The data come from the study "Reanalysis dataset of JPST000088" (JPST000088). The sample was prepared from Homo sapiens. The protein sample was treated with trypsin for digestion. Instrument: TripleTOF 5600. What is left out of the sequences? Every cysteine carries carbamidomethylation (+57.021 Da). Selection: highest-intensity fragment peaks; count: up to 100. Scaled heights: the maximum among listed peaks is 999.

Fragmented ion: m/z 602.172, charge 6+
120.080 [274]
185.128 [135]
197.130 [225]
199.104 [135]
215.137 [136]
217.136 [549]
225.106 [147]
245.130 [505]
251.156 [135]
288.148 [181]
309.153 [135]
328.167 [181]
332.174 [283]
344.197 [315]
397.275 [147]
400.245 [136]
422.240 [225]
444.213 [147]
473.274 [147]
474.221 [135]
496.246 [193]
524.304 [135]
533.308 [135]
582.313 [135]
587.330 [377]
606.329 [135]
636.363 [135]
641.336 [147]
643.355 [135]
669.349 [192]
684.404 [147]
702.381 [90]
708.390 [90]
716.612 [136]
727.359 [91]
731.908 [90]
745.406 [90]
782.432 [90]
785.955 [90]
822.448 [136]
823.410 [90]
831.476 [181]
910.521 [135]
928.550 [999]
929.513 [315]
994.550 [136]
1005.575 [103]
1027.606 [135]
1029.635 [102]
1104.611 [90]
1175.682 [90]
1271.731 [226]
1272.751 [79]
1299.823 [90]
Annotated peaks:
ion	m/z
imm. F	120.080
b_2	185.128
b_6-H2O	587.330
y_11^2+	636.363
y_6	684.404
y_7	831.476
y_8-H2O	910.521
y_9	1027.606
y_11	1271.731
Proposed peptide: LAATTFISQGIPVYLFSDITPTPFVPFTVSHLK [60%]
Observed mass: 3606.988 Da